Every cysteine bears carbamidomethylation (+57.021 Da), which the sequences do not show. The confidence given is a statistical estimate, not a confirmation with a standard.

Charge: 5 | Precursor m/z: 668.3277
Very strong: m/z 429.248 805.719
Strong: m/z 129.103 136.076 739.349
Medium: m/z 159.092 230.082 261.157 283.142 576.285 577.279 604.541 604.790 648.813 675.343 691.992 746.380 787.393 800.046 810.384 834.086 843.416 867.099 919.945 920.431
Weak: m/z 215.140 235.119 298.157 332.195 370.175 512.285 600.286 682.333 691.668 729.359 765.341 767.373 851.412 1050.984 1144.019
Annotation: y4 (429.25), b20³⁺ (805.72), imm Y (136.08), y1-H2O (129.10), y6 (739.35), y7 (810.38), y5 (576.29), int PHIND (577.28), imm W (159.09), b21³⁺ (843.42), y2 (261.16), b22³⁺ (867.10), b11²⁺ (648.81), int PAN (283.14), b15²⁺ (919.95), b6 (787.39), b19³⁺ (767.37), b2-NH3 (298.16), y6²⁺ (370.18), b14²⁺ (851.41), b18³⁺ (729.36), y3 (332.20), int HP (235.12), y5-CH4SO (512.29), b17³⁺ (691.67)
Plausible peptides:
* KWNVCVVGTHDLYEHPHINDLAYM[Oxidation]PANK, probability 99%
Mods: oxidation on M24; Intensity explained: 78%; Measured neutral mass: 3336.602 Da; Residues the ladder does not order: K1-V6, V7-D11, L12-E14, P16-H17, N27-K28

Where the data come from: The sample material stems from Arabidopsis thaliana. The sample: strain: Col-0; genotype: wild type; material: seedlings (cotyledons); treatment: none (no lincomycin); time: 6 days after sowing; extract: soluble protein fraction. Proteins were cut into peptides with trypsin. Run on Q Exactive.